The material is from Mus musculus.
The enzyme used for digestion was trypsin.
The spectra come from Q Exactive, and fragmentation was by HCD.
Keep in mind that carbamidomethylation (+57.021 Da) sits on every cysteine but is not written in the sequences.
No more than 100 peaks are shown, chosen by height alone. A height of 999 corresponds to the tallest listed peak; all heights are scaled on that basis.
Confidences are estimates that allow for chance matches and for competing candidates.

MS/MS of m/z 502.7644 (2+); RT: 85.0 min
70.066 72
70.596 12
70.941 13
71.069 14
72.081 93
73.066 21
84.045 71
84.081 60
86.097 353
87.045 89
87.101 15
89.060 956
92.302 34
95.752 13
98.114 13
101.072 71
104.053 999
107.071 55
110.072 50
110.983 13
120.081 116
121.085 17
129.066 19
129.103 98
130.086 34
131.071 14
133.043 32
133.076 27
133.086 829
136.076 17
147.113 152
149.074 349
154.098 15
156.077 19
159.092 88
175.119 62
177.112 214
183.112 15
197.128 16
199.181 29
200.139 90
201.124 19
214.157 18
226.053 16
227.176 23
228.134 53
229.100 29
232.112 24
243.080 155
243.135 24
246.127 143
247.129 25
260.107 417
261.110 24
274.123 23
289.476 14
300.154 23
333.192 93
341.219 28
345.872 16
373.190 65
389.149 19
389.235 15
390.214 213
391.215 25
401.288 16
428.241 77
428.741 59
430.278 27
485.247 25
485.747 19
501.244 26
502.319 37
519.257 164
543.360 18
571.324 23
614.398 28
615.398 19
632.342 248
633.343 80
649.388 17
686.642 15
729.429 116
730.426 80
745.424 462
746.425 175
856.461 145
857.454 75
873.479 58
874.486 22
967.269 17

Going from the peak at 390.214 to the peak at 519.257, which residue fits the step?
A difference of 129.043 is observed; it matches glutamate (E), residue mass 129.043.

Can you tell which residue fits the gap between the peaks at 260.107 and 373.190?
Between the peaks lies a gap of 113.083, matching leucine or isoleucine (L/I), for which the residue mass is 113.084.

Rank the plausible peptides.
MQILEGWK
Assignment confidence: 0.99

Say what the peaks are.
147.113 y1, 333.192 y2, 390.214 y3, 519.257 y4, 632.342 y5, 745.424 y6, 873.479 y7, 260.107 b2, 373.190 b3, 129.103 y1-H2O, 130.086 y1-NH3, 501.244 y4-H2O, 856.461 y7-NH3, 428.241 y7-H2O(2+), 243.080 b2-NH3, 232.112 a2, 199.181 internal IL-CO, 227.176 internal IL, 243.135 internal LE, 300.154 internal LEG, 84.045 imm E-H2O, 84.081 imm K-NH3, 86.097 imm L/I, 101.072 imm Q, 104.053 imm M, 159.092 imm W, 87.101 imm L/I iso1, 261.110 b2 iso1, 391.215 y3 iso1, 428.741 y7-H2O(2+) iso1, 633.343 y5 iso1, 746.425 y6 iso1, 874.486 y7 iso1

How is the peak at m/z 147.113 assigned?
m/z 147.113 is labelled y1, which refers to the last residue (K), charge 1+.

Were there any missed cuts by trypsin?
There are none.

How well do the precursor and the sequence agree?
The deviation from the calculated m/z of 502.7653 is -1.8 ppm.

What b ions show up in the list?
b2 and b3.